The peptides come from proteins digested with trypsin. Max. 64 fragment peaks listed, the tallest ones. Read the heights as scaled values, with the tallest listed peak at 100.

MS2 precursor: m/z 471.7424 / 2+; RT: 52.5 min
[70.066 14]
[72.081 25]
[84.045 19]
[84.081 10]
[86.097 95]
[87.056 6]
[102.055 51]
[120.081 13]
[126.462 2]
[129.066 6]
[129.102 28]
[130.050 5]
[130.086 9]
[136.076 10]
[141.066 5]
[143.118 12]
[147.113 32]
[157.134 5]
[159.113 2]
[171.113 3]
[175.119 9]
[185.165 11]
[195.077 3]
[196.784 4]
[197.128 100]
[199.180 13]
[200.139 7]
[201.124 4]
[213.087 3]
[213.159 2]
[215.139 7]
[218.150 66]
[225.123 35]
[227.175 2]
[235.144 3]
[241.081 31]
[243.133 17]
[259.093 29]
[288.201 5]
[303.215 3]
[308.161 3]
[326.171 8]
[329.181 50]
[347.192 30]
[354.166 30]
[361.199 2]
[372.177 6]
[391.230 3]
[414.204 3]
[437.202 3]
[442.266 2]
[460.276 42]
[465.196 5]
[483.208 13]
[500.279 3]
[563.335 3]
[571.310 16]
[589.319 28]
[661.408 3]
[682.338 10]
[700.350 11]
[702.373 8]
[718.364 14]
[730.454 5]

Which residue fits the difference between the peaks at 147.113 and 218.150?
Here the gap is 71.037, a match for alanine (A) with its residue mass of 71.037.

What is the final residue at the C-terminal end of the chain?
Lysine [K].

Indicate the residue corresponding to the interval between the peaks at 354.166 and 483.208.
It works out to 129.042, which fits glutamate (E) (residue mass 129.043).

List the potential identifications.
(-17.03)-QLEELEAK
Est. probability: 99%

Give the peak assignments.
84.045 = a1, 84.081 = Imm-K-17, 86.097 = Imm-L/I, 102.055 = Imm-E, 129.102 = y1-18, 130.086 = y1-17, 147.113 = y1, 197.128 = a2, 200.139 = y2-18, 201.124 = y2-17, 215.139 = internal LE-28, 218.150 = y2, 225.123 = b2, 241.081 = internal EE-18, 243.133 = internal LE, 259.093 = internal EE, 326.171 = a3, 329.181 = y3-18, 347.192 = y3, 354.166 = b3, 372.177 = internal LEE, 442.266 = y4-18, 460.276 = y4, 465.196 = b4-18, 483.208 = b4, 571.310 = y5-18, 589.319 = y5, 700.350 = y6-18, 718.364 = y6

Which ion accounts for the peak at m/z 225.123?
The ion observed at m/z 225.123 is b2. It represents the first 2 residues (QL), charge 1+.